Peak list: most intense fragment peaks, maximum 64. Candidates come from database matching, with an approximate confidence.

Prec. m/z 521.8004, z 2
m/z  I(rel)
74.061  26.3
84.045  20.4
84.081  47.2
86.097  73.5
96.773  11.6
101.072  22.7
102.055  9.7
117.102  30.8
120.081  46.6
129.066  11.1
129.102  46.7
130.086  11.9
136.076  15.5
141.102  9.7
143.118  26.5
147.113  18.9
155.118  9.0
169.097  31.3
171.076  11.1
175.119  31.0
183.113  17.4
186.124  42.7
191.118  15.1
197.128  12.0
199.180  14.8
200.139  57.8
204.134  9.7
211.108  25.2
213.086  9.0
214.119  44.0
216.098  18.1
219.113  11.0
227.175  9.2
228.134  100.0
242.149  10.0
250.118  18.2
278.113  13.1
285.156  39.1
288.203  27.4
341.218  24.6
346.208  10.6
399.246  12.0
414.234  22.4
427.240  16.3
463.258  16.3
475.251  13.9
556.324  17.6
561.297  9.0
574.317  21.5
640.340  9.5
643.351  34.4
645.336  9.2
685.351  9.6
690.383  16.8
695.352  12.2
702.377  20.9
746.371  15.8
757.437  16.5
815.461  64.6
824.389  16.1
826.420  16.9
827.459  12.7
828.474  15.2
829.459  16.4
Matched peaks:
147.113: y1 +K
346.208: y3 +QA
475.251: y4 +E
574.317: y5 +V
702.377: y6 +Q
815.461: y7 +L
228.134: b2 +VQ
341.218: b3 +L
129.102: y1-H2O
130.086: y1-NH3
685.351: y6-NH3
463.258: y8-H2O^2+
211.108: b2-NH3
200.139: a2
84.045: Imm-E-H2O
84.081: Imm-K-NH3
86.097: Imm-L/I
101.072: Imm-Q
102.055: Imm-E
Peptide: VQLQVEQAK - firm
Modified residues: none
Elemental formula: C45H79N13O15
Monoisotopic mass: 1041.5819 Da
Error: +4.2 ppm
Explained intensity: 42%
Cleavages seen: 6 of 8
Observed mass: 1041.586 Da
Order not fixed by the main ion series: V1-Q2, Q7-A8

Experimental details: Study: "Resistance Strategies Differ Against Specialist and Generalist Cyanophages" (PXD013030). Recorded for this sample: organism: Synechococcus; treatment: cyanophage infection. The digest was prepared with trypsin. Setup: Q Exactive, HCD.